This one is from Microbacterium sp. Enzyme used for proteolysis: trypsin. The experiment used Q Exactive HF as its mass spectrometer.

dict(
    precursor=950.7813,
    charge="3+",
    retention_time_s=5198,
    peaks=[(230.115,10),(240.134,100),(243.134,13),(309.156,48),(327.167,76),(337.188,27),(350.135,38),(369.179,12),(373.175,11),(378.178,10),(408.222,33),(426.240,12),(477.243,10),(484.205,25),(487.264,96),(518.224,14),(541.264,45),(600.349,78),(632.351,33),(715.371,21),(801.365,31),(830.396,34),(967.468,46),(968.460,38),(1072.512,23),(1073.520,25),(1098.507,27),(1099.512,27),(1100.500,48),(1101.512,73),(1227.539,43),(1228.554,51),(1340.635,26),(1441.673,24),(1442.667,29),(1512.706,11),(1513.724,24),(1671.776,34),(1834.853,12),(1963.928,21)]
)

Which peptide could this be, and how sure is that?
PAASVDYALEYGTATIEMHDDLPAGSR [secure]

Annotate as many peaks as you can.
230.115 -> internal AAS | 240.134 -> b(3) | 243.134 -> internal LE | 309.156 -> b(4)-H2O | 327.167 -> b(4) | 350.135 -> internal DYA | 373.175 -> internal ASVD | 408.222 -> b(5)-H2O | 426.240 -> b(5) | 487.264 -> y(5) | 541.264 -> b(6) | 600.349 -> y(6) | 715.371 -> y(7) | 830.396 -> y(8) | 967.468 -> y(9) | 1098.507 -> y(10) | 1099.512 -> y(10) M+1 | 1227.539 -> y(11) | 1340.635 -> y(12) | 1441.673 -> y(13) | 1442.667 -> y(13) M+1 | 1512.706 -> y(14)

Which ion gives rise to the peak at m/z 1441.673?
Peak m/z 1441.673 -> y(13): the last 13 residues (TIEMHDDLPAGSR), charge 1+.

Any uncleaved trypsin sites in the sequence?
Missed cleavages: none.

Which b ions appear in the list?
b3, b4, b5 and b6.

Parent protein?
Adenine phosphoribosyltransferase (apt, A0A4Y4B4T3, Microbacterium maritypicum), residues 112 to 138 (other genes whose proteins hold it: 1).